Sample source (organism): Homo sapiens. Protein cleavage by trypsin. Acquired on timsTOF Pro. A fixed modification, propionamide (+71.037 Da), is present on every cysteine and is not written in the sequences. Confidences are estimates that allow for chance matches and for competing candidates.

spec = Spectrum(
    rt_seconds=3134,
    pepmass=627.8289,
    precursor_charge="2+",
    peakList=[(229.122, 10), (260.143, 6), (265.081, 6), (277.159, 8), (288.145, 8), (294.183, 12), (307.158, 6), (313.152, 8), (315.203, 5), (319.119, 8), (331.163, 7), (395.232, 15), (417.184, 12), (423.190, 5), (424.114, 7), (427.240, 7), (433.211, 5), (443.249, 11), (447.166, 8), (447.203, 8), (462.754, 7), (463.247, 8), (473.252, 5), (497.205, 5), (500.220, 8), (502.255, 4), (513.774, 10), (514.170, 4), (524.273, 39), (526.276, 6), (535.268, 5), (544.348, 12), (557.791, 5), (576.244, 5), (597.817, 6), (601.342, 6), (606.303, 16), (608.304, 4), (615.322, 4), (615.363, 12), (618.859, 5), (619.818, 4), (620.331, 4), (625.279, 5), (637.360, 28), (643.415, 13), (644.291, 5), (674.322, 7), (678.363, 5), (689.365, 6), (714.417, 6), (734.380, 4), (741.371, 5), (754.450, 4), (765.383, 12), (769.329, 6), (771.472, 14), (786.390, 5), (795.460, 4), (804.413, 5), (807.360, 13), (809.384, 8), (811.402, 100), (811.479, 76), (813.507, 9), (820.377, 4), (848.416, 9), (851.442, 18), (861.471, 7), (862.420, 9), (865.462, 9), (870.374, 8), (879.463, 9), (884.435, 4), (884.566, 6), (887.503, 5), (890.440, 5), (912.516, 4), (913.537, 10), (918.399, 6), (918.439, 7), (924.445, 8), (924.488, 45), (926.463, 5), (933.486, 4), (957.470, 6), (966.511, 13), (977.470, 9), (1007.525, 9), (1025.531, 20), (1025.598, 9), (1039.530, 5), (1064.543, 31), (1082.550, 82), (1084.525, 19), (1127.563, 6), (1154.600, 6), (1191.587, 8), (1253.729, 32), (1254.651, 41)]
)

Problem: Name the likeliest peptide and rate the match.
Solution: TAGTICLETFK
ID confidence: high

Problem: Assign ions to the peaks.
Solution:
mz,ion
277.159,y2-NH3
294.183,y2
313.152,b4-H2O
331.163,b4
395.232,y3
417.184,internal-CLE
462.754,y7++
524.273,y4
620.331,y5-NH3
637.360,y5
811.402,y6
924.488,y7
1007.525,y8-H2O
1025.531,y8
1064.543,y9-H2O
1082.550,y9
1254.651,precursor